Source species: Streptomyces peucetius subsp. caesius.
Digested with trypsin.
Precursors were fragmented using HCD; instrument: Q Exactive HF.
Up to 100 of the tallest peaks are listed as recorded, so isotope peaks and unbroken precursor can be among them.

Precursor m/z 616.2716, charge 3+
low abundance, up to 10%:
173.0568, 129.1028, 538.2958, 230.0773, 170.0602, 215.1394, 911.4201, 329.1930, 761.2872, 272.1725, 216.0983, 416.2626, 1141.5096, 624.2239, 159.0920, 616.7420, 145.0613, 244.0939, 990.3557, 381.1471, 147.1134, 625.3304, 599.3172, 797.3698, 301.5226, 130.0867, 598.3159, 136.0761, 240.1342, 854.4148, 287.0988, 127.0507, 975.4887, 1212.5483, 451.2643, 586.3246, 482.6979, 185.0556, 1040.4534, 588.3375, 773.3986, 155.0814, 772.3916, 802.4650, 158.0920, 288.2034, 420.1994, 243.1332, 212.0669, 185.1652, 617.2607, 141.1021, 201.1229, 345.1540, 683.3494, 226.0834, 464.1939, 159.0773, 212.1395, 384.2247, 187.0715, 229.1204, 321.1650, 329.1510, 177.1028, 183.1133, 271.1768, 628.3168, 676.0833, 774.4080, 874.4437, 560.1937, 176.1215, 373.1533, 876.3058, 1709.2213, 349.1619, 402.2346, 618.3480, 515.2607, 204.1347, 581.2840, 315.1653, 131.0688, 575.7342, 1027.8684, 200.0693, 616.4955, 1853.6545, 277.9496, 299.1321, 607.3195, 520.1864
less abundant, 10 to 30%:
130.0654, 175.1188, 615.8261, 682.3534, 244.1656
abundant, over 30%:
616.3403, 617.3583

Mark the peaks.
- Y immonium, 136.0761
- a2+, 145.0613
- y1-NH3+, 158.0920
- b2+, 173.0568
- y1+, 175.1188
- y1+ iso1, 176.1215
- b3-H2O+, 212.0669
- internal EGG-H2O, 226.0834
- b3+, 230.0773
- internal EGG, 244.0939
- y2-NH3+, 271.1768
- b4+, 287.0988
- y2+, 288.2034
- internal PGGH, 349.1619
- internal PGGHA, 420.1994
- y3+, 451.2643
- y4+, 538.2958
- y5-H2O+, 607.3195
- y5+, 625.3304
- y6+, 682.3534
- y7+, 797.3698
- y9+, 911.4201
- y10+, 1040.4534
- y11+, 1141.5096
- y12+, 1212.5483

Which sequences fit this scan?
DGGGPGGHATEGGDGSSYLR, probability 0.99

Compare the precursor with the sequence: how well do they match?
The m/z should be 616.2699 in theory, so the error is +2.8 ppm.

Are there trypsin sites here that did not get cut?
The peptide contains none.

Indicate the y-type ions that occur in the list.
y1, y2, y3, y4, y5, y6, y7, y9, y10, y11 and y12.